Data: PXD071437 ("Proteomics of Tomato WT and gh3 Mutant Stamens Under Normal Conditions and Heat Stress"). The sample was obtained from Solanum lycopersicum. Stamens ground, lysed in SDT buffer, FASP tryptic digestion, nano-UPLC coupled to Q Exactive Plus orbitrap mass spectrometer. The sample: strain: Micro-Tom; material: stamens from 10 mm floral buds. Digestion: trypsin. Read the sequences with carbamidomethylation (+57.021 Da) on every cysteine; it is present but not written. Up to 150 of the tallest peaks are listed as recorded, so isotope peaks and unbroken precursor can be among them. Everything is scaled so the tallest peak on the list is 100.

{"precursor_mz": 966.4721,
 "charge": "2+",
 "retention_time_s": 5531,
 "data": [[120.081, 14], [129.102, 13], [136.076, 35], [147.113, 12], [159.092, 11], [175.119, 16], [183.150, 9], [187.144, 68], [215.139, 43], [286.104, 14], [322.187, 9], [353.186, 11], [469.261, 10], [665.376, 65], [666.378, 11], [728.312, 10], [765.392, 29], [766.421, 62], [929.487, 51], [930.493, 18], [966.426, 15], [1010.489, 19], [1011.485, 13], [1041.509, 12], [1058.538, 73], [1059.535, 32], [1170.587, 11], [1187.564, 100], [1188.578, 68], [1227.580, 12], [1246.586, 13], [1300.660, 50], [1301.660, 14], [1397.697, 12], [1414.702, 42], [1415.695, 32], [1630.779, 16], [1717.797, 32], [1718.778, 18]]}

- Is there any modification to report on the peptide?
  No reportable modification.

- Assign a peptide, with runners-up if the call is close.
  * TLSSENLEEYTPVFFR - 99%

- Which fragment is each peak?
  175.119 (y1), 322.187 (y2), 469.261 (y3), 665.376 (y5), 766.421 (y6), 929.487 (y7), 1058.538 (y8), 1187.564 (y9), 1300.660 (y10), 1414.702 (y11), 1630.779 (y13), 1717.797 (y14), 215.139 (b2), 1041.509 (y8-NH3), 187.144 (a2), 120.081 (F immonium), 136.076 (Y immonium), 666.378 (y5 M+1), 930.493 (y7 M+1), 1059.535 (y8 M+1), 1301.660 (y10 M+1), 1415.695 (y11 M+1)